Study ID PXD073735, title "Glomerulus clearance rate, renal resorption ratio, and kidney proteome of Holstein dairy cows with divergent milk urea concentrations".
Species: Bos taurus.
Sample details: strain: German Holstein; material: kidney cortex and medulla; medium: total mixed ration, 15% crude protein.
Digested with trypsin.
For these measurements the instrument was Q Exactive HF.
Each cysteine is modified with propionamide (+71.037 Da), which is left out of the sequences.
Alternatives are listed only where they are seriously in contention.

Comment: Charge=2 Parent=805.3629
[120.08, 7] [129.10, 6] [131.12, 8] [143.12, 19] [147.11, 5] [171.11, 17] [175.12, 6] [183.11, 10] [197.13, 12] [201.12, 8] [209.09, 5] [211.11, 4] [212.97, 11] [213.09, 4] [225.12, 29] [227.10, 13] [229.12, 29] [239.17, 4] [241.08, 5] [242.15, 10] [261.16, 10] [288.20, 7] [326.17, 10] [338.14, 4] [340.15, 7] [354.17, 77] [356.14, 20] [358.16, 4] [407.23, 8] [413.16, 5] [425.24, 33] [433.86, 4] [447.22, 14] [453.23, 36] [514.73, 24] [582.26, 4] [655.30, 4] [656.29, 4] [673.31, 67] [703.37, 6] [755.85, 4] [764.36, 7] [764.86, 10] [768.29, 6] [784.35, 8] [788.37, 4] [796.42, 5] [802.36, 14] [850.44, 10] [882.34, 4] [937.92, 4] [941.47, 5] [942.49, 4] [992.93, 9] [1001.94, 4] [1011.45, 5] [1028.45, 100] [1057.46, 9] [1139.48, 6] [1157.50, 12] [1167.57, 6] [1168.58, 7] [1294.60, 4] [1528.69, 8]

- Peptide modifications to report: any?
  Yes, the following: cyclisation to pyroglutamate on the N-terminus.

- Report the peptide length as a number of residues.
  A total of 14 residues.

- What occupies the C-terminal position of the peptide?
  Lysine (K).

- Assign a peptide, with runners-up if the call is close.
  (pyro)-QLEVEPEEPEGENK (prob. 0.99)

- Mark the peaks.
  y1-H2O (129.10), y1 (147.11), a2 (197.13), int. EV-CO (201.12), int. EP-H2O (209.09), int. EV-H2O (211.11), b2 (225.12), int. EP (227.10), int. EV (229.12), y2 (261.16), a3 (326.17), int. EPE-H2O (338.14), int. EVE-H2O (340.15), b3 (354.17), int. EPE (356.14), int. EVE (358.16), int. EPEG (413.16), a4 (425.24), y4 (447.22), b4 (453.23), y9(2+) (514.73), y6-H2O (655.30), y6-NH3 (656.29), y6 (673.31), y7-H2O (784.35), y7 (802.36), y9 (1028.45), y10-H2O (1139.48), y10 (1157.50)